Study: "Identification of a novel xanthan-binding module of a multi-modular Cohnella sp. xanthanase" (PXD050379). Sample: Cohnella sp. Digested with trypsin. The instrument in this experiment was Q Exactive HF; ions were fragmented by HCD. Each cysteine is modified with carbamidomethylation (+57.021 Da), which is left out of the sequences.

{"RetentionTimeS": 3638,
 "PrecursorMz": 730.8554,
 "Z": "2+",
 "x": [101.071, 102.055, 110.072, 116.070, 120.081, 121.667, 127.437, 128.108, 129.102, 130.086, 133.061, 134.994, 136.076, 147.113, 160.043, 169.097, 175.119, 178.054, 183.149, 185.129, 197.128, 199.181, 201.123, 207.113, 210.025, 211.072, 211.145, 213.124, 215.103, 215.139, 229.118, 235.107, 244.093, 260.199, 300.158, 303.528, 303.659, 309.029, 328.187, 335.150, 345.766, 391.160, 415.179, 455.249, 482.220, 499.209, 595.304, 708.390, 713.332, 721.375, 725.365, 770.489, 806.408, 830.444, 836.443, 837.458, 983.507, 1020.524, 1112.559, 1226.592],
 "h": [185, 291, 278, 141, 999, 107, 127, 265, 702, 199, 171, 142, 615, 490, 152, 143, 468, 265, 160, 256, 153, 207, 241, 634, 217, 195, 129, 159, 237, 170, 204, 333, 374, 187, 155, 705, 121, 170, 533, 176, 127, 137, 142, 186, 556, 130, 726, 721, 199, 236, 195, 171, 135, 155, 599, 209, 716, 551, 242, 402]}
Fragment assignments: 175.119 y1, 335.150 y2, 482.220 y3, 595.304 y4, 708.390 y5, 836.443 y6, 983.507 y7, 1112.559 y8, 1226.592 y9, 235.107 b2, 207.113 a2, 391.160 int. FNE, 101.071 imm. Q, 102.055 imm. E, 120.081 imm. F
Sequences that fit:
  SFNEFQIIFCR [0.99]
Mods: only the fixed ones; Calculated mass: 1459.6918 Da; Error: +3.0 ppm; Matched intensity: 40%